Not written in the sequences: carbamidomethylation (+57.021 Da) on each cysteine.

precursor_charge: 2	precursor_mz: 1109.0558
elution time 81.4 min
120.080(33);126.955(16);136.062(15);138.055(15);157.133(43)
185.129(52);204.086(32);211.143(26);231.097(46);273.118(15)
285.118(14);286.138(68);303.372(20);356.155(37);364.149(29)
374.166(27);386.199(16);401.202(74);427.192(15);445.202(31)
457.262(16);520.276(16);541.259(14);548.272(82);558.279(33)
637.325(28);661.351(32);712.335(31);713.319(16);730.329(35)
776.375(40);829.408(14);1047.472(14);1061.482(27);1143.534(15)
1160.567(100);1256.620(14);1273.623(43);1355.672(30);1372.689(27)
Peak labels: y(2) +DP = 231.097 | b(2) +AI = 185.129 | b(4) +TD = 401.202 | b(5) +F = 548.272 | b(6) +I = 661.351 | b(7) +D = 776.375 | b(11) = 1061.482 | b(12) +V = 1160.567 | b(13) +L = 1273.623 | b(14) +V = 1372.689 | y(6)-18 = 541.259 | b(12)-17 = 1143.534 | b(13)-17 = 1256.620 | b(14)-17 = 1355.672 | a(2) = 157.133 | a(5) = 520.276 | NSA internal = 273.118 | IDG internal = 286.138 | TDF internal = 364.149 | ATNS internal = 374.166 | VATN internal = 386.199 | immonium F = 120.080
Putative peptide: AITDFIDGGGNVLVATNSAIGDP - 90%
PTMs: none
Chemical formula: C96H153N25O35
Calculated monoisotopic mass: 2216.0961 Da
Error: +0.4 ppm
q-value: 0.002
Order not shown by the fragments: A1-I2, T3-D4, G8-N11, A15-G21, D22-P23

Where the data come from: Digestion enzyme: trypsin. The peptide ions were fragmented by HCD.